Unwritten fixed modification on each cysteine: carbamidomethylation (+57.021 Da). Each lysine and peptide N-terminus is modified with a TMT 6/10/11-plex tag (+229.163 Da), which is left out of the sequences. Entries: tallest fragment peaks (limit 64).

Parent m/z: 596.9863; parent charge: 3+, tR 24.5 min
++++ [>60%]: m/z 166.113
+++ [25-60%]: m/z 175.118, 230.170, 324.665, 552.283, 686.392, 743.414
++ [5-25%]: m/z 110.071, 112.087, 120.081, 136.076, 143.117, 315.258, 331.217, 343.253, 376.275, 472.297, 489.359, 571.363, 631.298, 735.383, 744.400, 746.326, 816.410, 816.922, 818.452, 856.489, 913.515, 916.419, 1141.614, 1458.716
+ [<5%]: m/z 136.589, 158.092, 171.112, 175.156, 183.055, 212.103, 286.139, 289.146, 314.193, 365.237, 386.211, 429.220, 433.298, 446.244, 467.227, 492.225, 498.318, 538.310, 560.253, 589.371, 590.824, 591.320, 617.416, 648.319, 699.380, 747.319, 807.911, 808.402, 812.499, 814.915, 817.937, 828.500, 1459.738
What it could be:
- LEVDGLGLDAMDRR	high, 99%
Modified residues: only the fixed ones
Chemical formula: C72[13C]4H130N21[15N]O25S
Precursor mass error: -1.8 ppm
Bonds covered: 12 of 13
Protein: Holliday junction branch migration complex subunit RuvB (ruvB, A0A5P6N9N6)
Organism: Qipengyuania flava
Neutral mass: 1787.937 Da
Peak identities: 112.087 (R-NH3 immonium) | 143.117 (internal-GL-CO) | 158.092 (y1-NH3) | 166.113 (y2^2) | 171.112 (internal-GL) | 175.118 (y1) | 230.170 (intact tag) | 286.139 (internal-DGL) | 289.146 (y4^2) | 314.193 (y2-NH3) | 315.258 (a1) | 324.665 (y5^2) | 331.217 (y2) | 343.253 (b1) | 429.220 (y3-NH3) | 446.244 (y3) | 467.227 (y8^2) | 472.297 (b2) | 552.283 (y10^2) | 560.253 (y4-NH3) | 571.363 (b3) | 591.320 (parent-NH3^3) | 631.298 (y5-NH3) | 648.319 (y5) | 686.392 (b4) | 743.414 (b5) | 746.326 (y6-NH3) | 807.911 (b13^2) | 828.500 (a6) | 856.489 (b6) | 913.515 (b7) | 916.419 (y8-NH3) | 1141.614 (b9) | 1458.716 (b12)

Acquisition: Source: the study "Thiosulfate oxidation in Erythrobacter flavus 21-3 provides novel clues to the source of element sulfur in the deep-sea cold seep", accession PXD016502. In terms of species, the sample is from Qipengyuania flava. Sample details: strain: 21-3; genome: CP032228; material: cells; genotype: wild type; medium: 2216E marine broth in artificial seawater. Enzyme used for proteolysis: trypsin. The peptide ions were fragmented by HCD; the mass spectrometer was Q Exactive Plus.